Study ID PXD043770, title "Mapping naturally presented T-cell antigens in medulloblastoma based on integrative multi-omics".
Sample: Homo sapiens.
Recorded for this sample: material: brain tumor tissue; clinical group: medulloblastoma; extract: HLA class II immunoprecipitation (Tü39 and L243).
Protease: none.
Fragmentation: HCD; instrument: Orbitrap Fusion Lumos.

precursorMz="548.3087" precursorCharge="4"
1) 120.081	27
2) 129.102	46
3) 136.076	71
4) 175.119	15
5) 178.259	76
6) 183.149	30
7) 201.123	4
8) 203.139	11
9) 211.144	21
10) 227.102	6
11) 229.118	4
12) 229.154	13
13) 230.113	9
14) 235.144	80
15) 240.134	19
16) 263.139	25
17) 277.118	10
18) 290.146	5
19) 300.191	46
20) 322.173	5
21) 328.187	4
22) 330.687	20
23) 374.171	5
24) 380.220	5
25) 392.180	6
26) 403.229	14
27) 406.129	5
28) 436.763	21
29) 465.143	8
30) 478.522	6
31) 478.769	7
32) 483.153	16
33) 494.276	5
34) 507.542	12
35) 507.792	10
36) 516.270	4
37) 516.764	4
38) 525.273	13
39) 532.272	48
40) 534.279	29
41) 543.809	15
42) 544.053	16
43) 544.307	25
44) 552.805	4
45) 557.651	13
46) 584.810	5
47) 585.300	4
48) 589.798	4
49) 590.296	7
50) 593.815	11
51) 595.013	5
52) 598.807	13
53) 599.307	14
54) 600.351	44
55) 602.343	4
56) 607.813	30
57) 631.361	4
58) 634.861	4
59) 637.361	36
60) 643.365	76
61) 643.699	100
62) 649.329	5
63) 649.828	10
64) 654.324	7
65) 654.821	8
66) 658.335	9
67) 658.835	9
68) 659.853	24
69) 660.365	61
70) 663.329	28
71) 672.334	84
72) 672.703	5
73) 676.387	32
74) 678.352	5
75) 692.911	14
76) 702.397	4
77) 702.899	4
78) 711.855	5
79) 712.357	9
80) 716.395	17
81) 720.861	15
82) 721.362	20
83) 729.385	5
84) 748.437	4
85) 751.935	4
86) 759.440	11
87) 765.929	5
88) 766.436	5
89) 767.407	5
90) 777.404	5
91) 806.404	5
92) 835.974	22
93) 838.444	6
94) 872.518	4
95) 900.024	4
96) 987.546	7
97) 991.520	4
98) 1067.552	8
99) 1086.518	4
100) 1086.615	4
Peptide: YVEKGTQGKIVDLVKELDR - 0.99
Modified residues: none
Theoretical neutral mass: 2189.2056 Da
Bonds covered: 15 of 18
Protein match: Alpha-1-antitrypsin (SERPINA1, P01009)
Order not fixed by the main ion series: G5-Q7, G8-K9
Ion assignments: 136.076 imm. Y, 175.119 y1, 201.123 int VE-CO, 229.118 int VE, 230.113 int TQ, 235.144 a2, 263.139 b2, 290.146 y2, 322.173 y5-NH3++, 328.187 int IVD, 330.687 y5++, 374.171 b3-H2O, 380.220 y6++, 392.180 b3, 403.229 y3, 436.763 y7++, 494.276 y8++, 507.542 y18++++, 507.792 y18++++ isotope, 532.272 y4, 543.809 y9++, 544.053 precursor-NH3++++, 544.307 precursor-NH3++++ isotope, 552.805 b10++, 557.651 y15+++, 600.351 y10++, 602.343 b11++, 643.365 y17+++, 643.699 y17+++ isotope, 659.853 b12++, 660.365 y5, 672.703 b18+++, 676.387 y18+++, 692.911 y12++, 716.395 b13++, 759.440 y6, 765.929 b14++, 766.436 b14++ isotope, 806.404 b7, 835.974 y15++, 872.518 y7, 900.024 y16++, 987.546 y8, 991.520 b9, 1086.615 y9